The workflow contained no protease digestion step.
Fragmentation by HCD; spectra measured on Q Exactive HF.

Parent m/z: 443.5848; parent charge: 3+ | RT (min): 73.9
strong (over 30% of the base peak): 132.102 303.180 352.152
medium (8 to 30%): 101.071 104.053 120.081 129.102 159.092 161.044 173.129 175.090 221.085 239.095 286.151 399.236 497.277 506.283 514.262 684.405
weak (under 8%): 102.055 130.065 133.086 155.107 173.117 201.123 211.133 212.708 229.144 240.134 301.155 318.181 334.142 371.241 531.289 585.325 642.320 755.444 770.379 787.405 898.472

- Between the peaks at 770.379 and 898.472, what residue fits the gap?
  A gap of 128.093 fits lysine (K), residue mass 128.095.

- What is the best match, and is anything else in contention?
  RELDQQKLWL
Chance of being right: 0.99

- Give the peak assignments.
  132.102	y1
318.181	y2
286.151	b2
399.236	b3
514.262	b4
642.320	b5
770.379	b6
898.472	b7
506.283	b8++
497.277	b8-H2O++
371.241	a3
101.071	Q immonium
102.055	E immonium
159.092	W immonium

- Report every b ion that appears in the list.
  b2, b3, b4, b5, b6, b7 and b8.